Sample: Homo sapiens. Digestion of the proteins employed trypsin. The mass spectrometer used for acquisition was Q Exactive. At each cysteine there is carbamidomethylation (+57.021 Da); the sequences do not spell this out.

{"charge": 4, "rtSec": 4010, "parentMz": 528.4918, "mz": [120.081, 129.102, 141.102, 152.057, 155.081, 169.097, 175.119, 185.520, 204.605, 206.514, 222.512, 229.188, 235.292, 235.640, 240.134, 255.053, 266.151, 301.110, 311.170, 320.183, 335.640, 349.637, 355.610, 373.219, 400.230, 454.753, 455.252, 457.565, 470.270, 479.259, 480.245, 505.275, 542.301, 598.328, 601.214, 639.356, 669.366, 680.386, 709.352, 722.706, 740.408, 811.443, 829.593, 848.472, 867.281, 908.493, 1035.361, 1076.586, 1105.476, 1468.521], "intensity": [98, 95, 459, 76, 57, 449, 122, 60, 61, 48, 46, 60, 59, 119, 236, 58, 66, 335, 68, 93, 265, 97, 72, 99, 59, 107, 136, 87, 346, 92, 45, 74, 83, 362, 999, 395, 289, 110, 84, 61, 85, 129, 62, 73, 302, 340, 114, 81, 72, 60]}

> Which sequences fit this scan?
[-17.0265]-QRS[+79.9663]PS[+79.9663]PAPAPAPAAAAGPPTR (confidence 0.99)

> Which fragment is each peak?
m/z 175.119: y1
m/z 373.219: y3
m/z 470.270: y4
m/z 235.640: y4²⁺
m/z 598.328: y6
m/z 669.366: y7
m/z 740.408: y8
m/z 811.443: y9
m/z 908.493: y10
m/z 454.753: y10²⁺
m/z 1076.586: y12
m/z 867.281: b7
m/z 1035.361: b9
m/z 601.214: b5-H3PO4
m/z 301.110: b5-H3PO4²⁺
m/z 349.637: b6-H3PO4²⁺
m/z 1105.476: b11-H3PO4
m/z 141.102: internal PA-CO
m/z 155.081: internal GP
m/z 169.097: internal PA
m/z 240.134: internal APA
m/z 266.151: internal PAP
m/z 311.170: internal APAA
m/z 479.259: internal PAPAAA
m/z 505.275: internal PAPAPA

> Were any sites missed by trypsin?
1 skipped, after R2.